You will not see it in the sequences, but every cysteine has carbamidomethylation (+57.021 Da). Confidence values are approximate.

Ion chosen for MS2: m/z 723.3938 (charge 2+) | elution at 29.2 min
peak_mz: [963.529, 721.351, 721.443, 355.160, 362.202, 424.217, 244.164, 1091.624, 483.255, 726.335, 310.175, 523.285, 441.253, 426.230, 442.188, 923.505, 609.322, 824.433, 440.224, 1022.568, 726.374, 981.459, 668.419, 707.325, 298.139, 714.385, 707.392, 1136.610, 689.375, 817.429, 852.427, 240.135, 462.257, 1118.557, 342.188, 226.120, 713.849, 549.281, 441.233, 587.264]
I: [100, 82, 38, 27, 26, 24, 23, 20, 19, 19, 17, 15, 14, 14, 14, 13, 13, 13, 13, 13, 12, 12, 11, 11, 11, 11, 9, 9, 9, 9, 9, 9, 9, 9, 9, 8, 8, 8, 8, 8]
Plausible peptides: {"GPAEKPMIVVNYK": 0.99}
Precursor mass error: -1.2 ppm
Bond coverage: 7 of 12
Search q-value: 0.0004
Source protein: Heat shock 70 kDa protein 3 (HSP70-3, O65719)
Measured neutral mass: 1444.773 Da
Peptide ends: one end was not made by the enzyme
Peak identities:
m/z 226.120: b3
m/z 298.139: int PAE
m/z 310.175: y2
m/z 355.160: b4
m/z 424.217: y3
m/z 441.253: int PMIV
m/z 462.257: b9²⁺
m/z 483.255: b5
m/z 523.285: y4
m/z 714.385: parent-H2O²⁺
m/z 824.433: b8
m/z 923.505: b9
m/z 963.529: y8
m/z 1022.568: b10
m/z 1091.624: y9
m/z 1136.610: b11

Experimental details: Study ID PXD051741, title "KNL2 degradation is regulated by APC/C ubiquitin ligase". The origin of the sample is Arabidopsis thaliana. The sample: extract: IgG bead affinity purification, in-gel tryptic digest. The protease here was trypsin. Note that the instrument was maXis.